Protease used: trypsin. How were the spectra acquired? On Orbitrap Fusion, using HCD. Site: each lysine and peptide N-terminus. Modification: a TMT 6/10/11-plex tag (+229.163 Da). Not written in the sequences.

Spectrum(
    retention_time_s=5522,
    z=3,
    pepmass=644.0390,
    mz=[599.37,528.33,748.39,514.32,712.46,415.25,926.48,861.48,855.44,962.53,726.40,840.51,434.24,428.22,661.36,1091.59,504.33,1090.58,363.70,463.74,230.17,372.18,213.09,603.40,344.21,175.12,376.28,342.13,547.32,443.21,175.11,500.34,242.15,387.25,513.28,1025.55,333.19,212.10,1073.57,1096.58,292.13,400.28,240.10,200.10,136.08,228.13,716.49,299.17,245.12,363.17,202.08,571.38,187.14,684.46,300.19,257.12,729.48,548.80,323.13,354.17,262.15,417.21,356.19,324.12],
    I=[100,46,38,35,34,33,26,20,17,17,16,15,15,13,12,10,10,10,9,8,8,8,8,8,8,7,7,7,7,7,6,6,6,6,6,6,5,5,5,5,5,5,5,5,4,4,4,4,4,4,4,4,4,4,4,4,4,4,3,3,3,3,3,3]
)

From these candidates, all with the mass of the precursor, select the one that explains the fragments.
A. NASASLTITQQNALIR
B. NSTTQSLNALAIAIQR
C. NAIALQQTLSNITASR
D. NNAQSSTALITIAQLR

C, NAIALQQTLSNITASR.

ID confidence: 90%
Peak labels: 175.12 is y1, 202.08 is internal-SN, 228.13 is internal-NI, 230.17 is tag ion, 242.15 is internal-LQ, 245.12 is y2-NH3, 257.12 is internal-QQ, 262.15 is y2, 333.19 is y3, 344.21 is b1, 387.25 is a2, 415.25 is b2, 417.21 is y4-NH3, 434.24 is y4, 500.34 is a3, 528.33 is b3, 547.32 is y5, 571.38 is a4, 599.37 is b4, 661.36 is y6, 684.46 is a5, 712.46 is b5, 748.39 is y7, 840.51 is b6, 861.48 is y8, 962.53 is y9, 1073.57 is y10-NH3, 1090.58 is y10, 1091.59 is y10 M+1